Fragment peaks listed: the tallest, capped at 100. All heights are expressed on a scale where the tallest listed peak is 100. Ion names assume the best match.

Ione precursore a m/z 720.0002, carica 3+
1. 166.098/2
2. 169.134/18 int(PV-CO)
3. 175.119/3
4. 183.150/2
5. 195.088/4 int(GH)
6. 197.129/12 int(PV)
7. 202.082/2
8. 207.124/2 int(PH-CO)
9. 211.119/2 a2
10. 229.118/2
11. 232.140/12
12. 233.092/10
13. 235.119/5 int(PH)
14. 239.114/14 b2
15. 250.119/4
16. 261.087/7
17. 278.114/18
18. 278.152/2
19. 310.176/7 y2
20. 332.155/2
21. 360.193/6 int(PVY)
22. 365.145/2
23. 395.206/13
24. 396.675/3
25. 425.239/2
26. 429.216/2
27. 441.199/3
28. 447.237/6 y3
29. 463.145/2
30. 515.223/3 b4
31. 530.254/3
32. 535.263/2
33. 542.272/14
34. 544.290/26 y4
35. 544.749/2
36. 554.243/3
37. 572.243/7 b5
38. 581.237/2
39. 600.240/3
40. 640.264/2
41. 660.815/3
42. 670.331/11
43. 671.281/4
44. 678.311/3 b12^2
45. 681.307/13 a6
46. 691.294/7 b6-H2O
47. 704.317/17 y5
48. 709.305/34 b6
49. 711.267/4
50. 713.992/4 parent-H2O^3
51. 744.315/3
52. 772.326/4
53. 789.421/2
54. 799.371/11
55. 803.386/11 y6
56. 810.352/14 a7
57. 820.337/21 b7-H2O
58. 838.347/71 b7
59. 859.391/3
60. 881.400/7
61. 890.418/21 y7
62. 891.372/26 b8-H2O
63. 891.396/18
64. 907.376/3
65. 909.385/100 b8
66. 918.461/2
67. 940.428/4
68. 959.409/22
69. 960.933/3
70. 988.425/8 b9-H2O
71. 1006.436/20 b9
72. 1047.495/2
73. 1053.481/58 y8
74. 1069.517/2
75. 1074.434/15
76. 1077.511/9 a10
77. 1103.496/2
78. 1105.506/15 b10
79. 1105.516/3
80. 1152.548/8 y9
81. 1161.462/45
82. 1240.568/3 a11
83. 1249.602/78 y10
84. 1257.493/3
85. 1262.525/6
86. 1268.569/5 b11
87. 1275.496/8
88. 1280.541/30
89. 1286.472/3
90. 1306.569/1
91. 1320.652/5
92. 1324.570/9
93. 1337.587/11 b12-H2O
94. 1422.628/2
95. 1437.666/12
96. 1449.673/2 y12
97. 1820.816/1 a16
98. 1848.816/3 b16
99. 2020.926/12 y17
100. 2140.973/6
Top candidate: HTFEGHEAPVYSVC(+57.02)PHYK
Posterior probability: 99%
Elemental formula: C98H136N26O28S | Theoretical neutral mass: 2156.9738 Da | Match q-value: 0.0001 | Residues the ladder does not order: F3-E4, Y17-K18

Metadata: Source organism: Arabidopsis thaliana. The sample: strain: Col-0; material: root; treatment: biotin 150 µM, 1 h; extract: streptavidin pull-down of biotinylated proteins. Digest: trypsin. MS instrument: Q Exactive HF. Fragments with a clear isotope pattern were recalculated as singly charged ions.